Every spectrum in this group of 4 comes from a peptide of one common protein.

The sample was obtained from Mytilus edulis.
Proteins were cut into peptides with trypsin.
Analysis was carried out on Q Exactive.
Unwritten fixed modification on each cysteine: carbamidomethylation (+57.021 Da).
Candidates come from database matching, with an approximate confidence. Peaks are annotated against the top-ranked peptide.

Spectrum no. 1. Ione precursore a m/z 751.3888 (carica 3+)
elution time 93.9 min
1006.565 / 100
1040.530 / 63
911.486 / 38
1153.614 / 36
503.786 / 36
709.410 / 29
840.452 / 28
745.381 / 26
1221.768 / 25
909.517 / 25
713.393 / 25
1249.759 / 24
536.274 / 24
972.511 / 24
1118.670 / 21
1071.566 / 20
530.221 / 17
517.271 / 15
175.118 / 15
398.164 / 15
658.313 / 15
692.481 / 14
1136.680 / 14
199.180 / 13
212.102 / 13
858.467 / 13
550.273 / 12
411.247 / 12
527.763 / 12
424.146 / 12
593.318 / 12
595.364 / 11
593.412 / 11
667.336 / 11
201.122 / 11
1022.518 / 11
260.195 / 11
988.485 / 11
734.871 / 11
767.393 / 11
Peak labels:
| m/z | ion |
|---|---|
| 175.118 | y1 |
| 411.247 | y3 |
| 595.364 | y5 |
| 709.410 | y6 |
| 840.452 | y7 |
| 911.486 | y8 |
| 1040.530 | y9 |
| 1153.614 | y10 |
| 530.221 | b4 |
| 658.313 | b5 |
| 550.273 | b9^2 |
| 1022.518 | y9-H2O |
| 745.381 | precursor-H2O^3 |
Ranking:
1. DREEKEQALIEAMNAIHVR: 0.99

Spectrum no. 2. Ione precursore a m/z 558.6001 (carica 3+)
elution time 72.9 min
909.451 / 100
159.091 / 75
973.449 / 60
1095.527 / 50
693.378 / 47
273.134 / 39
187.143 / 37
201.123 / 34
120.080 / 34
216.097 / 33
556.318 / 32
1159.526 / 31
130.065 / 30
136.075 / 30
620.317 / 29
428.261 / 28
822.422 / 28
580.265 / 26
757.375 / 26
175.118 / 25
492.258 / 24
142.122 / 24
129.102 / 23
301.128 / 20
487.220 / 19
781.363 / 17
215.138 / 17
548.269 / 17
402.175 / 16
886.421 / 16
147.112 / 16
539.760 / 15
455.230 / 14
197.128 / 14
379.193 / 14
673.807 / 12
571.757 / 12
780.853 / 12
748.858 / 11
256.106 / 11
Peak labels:
| m/z | ion |
|---|---|
| 175.118 | y1 |
| 492.258 | y4 |
| 620.317 | y5 |
| 757.375 | y6 |
| 379.193 | y6^2 |
| 886.421 | y7 |
| 973.449 | y8 |
| 1159.526 | y9 |
| 580.265 | y9^2 |
| 487.220 | y11^3 |
| 780.853 | y12^2 |
| 215.138 | b2 |
| 428.261 | y4-CH4SO |
| 556.318 | y5-CH4SO |
| 693.378 | y6-CH4SO |
| 822.422 | y7-CH4SO |
| 909.451 | y8-CH4SO |
| 1095.527 | y9-CH4SO |
| 548.269 | y9-CH4SO^2 |
| 571.757 | y9-NH3^2 |
| 748.858 | y12-CH4SO^2 |
| 197.128 | b2-H2O |
| 187.143 | a2 |
| 402.175 | internal-TNW |
| 159.091 | immonium W |
Ranking:
1. ITNWWSEHQGM[+15.9949]LR: 0.99

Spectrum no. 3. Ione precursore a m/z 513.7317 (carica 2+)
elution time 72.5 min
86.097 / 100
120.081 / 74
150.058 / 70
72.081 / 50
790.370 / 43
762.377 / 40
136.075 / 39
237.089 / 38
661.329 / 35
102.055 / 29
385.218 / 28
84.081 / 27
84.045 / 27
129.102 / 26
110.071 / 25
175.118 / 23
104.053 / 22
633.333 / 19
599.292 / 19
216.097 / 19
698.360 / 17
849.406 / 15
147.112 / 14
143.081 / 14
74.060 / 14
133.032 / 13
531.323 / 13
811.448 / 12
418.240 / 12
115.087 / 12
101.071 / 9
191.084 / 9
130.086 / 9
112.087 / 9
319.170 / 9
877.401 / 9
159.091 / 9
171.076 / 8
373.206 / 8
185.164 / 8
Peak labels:
| m/z | ion |
|---|---|
| 150.058 | y1 |
| 237.089 | y2 |
| 385.218 | b3 |
| 661.329 | b5 |
| 790.370 | b6 |
| 877.401 | b7 |
| 633.333 | a5 |
| 762.377 | a6 |
| 849.406 | a7 |
| 84.045 | immonium E-H2O |
| 86.097 | immonium L/I |
| 102.055 | immonium E |
| 104.053 | immonium M |
| 112.087 | immonium R-NH3 |
| 120.081 | immonium F |
Ranking:
1. RIDEFESM: 0.98

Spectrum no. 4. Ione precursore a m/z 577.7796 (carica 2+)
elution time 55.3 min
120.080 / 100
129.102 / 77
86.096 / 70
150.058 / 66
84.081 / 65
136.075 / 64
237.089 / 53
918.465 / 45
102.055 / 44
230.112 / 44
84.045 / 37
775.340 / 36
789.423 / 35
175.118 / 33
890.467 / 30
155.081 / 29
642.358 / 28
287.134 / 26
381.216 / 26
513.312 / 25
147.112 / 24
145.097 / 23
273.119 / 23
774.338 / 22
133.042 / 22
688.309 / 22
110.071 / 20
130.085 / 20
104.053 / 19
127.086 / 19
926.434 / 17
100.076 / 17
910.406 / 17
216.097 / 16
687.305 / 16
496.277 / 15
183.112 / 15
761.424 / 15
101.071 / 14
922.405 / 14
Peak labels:
| m/z | ion |
|---|---|
| 150.058 | y1 |
| 237.089 | y2 |
| 513.312 | b4 |
| 642.358 | b5 |
| 789.423 | b6 |
| 918.465 | b7 |
| 761.424 | a6 |
| 890.467 | a7 |
| 84.045 | immonium E-H2O |
| 84.081 | immonium K-NH3 |
| 86.096 | immonium L/I |
| 102.055 | immonium E |
| 104.053 | immonium M |
| 120.080 | immonium F |
Ranking:
1. KRIDEFESM: 0.99

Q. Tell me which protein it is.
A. RDX (MEDL_36806, A0A8S3T3C9).

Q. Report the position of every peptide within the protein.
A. ITNWWSEHQGMLR (172-184), DREEKEQALIEAMNAIHVR (448-466), KRIDEFESM (597-605), RIDEFESM (598-605).

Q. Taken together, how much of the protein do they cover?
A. 7% coverage, from 41 of 605 residues.